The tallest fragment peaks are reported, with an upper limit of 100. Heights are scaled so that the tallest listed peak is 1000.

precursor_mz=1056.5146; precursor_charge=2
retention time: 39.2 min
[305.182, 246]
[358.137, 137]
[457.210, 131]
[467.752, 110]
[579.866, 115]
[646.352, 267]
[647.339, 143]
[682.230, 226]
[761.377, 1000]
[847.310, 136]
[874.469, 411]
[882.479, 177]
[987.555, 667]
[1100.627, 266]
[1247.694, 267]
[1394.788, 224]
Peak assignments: 305.182 y3 | 646.352 y7 | 761.377 y8 | 874.469 y9 | 987.555 y10 | 1100.627 y11 | 1247.694 y12 | 1394.788 y13 | 847.310 b8-H2O | 358.137 DGNA internal
Suggested sequence: EGEEGDTFFILIDGNAVASK, highly likely, 90%
Precursor mass error: +4.1 ppm
Intensity explained: 80%
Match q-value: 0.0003
Measured neutral mass: 2111.015 Da

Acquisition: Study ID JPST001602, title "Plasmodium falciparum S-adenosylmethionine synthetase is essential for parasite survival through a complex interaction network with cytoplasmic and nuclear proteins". Recorded for this sample: organism: Plasmodium falciparum; strain: NF54; extract: streptavidin pull-down of biotinylated proteins; method: nanoLC-MS/MS Orbitrap Exploris 480 DDA positive mode. Proteolysis: trypsin. The data were collected using HCD fragmentation.